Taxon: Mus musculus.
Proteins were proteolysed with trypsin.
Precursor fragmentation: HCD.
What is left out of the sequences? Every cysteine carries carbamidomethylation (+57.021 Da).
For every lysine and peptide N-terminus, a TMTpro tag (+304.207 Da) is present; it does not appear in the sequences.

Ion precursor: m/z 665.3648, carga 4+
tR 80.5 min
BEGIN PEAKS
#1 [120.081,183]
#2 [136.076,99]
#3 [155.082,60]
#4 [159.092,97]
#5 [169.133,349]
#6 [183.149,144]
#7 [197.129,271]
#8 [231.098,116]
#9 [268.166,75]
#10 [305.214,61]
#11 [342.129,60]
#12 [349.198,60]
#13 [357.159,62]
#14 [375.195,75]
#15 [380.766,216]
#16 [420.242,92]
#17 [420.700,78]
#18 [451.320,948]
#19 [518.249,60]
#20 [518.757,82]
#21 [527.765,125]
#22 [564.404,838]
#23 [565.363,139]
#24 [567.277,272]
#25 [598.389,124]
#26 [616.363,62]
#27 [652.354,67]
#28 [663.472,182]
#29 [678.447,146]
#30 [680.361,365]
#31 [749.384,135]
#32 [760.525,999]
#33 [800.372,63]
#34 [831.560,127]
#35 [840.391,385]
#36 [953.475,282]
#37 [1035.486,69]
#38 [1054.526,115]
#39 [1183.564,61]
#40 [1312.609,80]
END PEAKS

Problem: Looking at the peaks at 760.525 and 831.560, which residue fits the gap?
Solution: A residue mass of 71.037, that of alanine (A), matches the observed gap of 71.035.

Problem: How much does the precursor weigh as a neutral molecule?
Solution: Mass (neutral) 2657.430 Da, computed as (m/z − 1.00728) × 4.

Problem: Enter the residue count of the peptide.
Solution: It contains 18 residues.

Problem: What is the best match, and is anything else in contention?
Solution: DM(ox)LCITEETFGPLAPVIK
ID confidence: very high
Alternatives: nothing close

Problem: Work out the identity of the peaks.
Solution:
120.081	imm. F
155.082	internal-GP
169.133	internal-PV-CO
197.129	internal-PV
231.098	internal-TE
268.166	internal-GPL
305.214	cleaved tag
380.766	y_4(2+)
420.242	b_1
451.320	y_1
564.404	y_2
567.277	b_2
616.363	b_3-CH4SO
663.472	y_3
680.361	b_3
760.525	y_4
831.560	y_5
840.391	b_4
953.475	b_5
1054.526	b_6
1183.564	b_7
1312.609	b_8

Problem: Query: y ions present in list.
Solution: y1, y2, y3, y4 and y5.

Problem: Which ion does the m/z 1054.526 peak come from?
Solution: m/z 1054.526 is assigned as b_6, that is, the first 6 residues (DMLCIT), charge 1+.